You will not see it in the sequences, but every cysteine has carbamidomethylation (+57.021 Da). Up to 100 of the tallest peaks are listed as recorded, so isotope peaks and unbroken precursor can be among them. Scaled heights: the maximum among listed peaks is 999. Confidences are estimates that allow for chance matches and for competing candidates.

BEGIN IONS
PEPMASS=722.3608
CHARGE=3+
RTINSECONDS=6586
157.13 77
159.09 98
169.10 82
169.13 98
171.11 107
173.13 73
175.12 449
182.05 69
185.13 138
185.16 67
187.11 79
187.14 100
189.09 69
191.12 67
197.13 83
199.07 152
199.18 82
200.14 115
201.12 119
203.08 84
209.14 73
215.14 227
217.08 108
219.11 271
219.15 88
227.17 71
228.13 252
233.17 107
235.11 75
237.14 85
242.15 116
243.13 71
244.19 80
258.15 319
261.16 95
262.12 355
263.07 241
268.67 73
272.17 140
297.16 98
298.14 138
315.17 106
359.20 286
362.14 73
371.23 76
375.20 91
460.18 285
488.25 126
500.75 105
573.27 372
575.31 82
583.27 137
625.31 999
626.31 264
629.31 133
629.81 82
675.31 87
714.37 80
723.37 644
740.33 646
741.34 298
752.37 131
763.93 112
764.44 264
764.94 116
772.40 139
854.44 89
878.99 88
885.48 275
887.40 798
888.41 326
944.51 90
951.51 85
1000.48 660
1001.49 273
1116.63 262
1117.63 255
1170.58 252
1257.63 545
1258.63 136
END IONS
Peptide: ESFNLFAVSGILFN[Deamidated]HESPR, 0.99
Modified residues: deamidation on N14; Chemical formula: C99H145N25O30; Theoretical neutral mass: 2164.0589 Da; Error: +0.8 ppm; Intensity explained: 64%; Protein match: GDP-mannose 4,6-dehydratase (gmd, Q1D1J6); Taxon: Myxococcus xanthus; Neutral mass: 2164.061 Da; Order not shown by the fragments: E1-S2, F3-F6, A7-V8, G10-I11
Peaks accounted for:
* 169.10 = int VS-H2O
* 171.11 = int AV
* 175.12 = y1
* 187.11 = int VS
* 189.09 = a2
* 191.12 = int FA-CO
* 199.07 = b2-H2O
* 199.18 = int IL-CO
* 200.14 = int NL-CO
* 217.08 = b2
* 219.11 = int FA
* 227.17 = int IL
* 228.13 = int NL
* 233.17 = int LF-CO
* 235.11 = int SF
* 258.15 = int AVS
* 261.16 = int LF
* 262.12 = int FN
* 272.17 = y2
* 315.17 = int AVSG
* 359.20 = y3
* 371.23 = int SGIL
* 375.20 = int FNL
* 460.18 = b4-H2O
* 488.25 = y4
* 500.75 = y8++
* 573.27 = b5-H2O
* 625.31 = y5
* 626.31 = y5 isotope
* 629.31 = y11++
* 629.81 = y11++ isotope
* 714.37 = y13++
* 740.33 = y6
* 741.34 = y6 isotope
* 887.40 = y7
* 888.41 = y7 isotope
* 1000.48 = y8
* 1170.58 = y10
* 1257.63 = y11
* 1258.63 = y11 isotope

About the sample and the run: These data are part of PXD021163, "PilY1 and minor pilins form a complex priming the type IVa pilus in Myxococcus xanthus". Sample origin: Myxococcus xanthus DK 1622. The sample: strain: DK1622 derivative. The protease used was trypsin. The peptides were measured on Q Exactive.